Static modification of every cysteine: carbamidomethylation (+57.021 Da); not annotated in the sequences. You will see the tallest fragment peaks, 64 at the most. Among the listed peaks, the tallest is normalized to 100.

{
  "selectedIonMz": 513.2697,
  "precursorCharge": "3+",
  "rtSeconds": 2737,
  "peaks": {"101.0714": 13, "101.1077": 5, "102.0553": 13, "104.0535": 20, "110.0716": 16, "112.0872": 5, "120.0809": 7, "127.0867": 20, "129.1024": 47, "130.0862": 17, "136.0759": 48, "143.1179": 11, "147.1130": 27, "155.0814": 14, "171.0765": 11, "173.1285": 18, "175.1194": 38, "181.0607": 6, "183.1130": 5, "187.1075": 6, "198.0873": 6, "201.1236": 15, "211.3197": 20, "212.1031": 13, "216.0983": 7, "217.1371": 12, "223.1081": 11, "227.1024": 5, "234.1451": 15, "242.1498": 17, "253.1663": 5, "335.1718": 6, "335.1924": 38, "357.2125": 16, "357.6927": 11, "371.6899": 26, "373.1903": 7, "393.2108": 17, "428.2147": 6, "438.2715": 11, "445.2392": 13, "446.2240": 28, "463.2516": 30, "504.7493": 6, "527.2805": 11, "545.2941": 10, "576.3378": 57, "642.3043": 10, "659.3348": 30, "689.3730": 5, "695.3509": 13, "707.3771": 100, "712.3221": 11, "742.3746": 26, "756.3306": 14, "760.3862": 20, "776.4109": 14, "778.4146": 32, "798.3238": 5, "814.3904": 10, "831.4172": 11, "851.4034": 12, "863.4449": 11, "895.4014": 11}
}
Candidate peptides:
1. KEVSTNTAMIQTSK - almost certain
Mods: none
Calculated mass: 1536.7818 Da
Backbone bonds with an ion: 10 of 13
Source protein: Keratin, type I cytoskeletal 13 (KRT13, P13646)
Measured neutral mass: 1536.787 Da
Ion assignments:
  147.1130 y1+
  234.1451 y2+
  335.1924 y3+
  463.2516 y4+
  576.3378 y5+
  707.3771 y6+
  778.4146 y7+
  357.2125 b3+
  545.2941 b5+
  659.3348 b6+
  760.3862 b7+
  831.4172 b8+
  129.1024 y1-H2O+
  130.0862 y1-NH3+
  445.2392 y4-H2O+
  446.2240 y4-NH3+
  527.2805 b5-H2O+
  642.3043 b6-NH3+
  742.3746 b7-H2O+
  371.6899 b7-H2O++
  814.3904 b8-NH3+
  101.1077 a1+
  187.1075 VS internal
  198.0873 TN-H2O internal
  216.0983 TN internal
  242.1498 IQ internal
  373.1903 MIQ internal
  101.0714 Imm-Q
  102.0553 Imm-E
  104.0535 Imm-M

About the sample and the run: Species sampled: Homo sapiens. Recorded for this sample: material: stimulated saliva; extract: LysC and trypsin digest; method: nano-LC C18 reversed phase, Q Exactive HF, top12 DDA HCD. Which fragmentation method? HCD.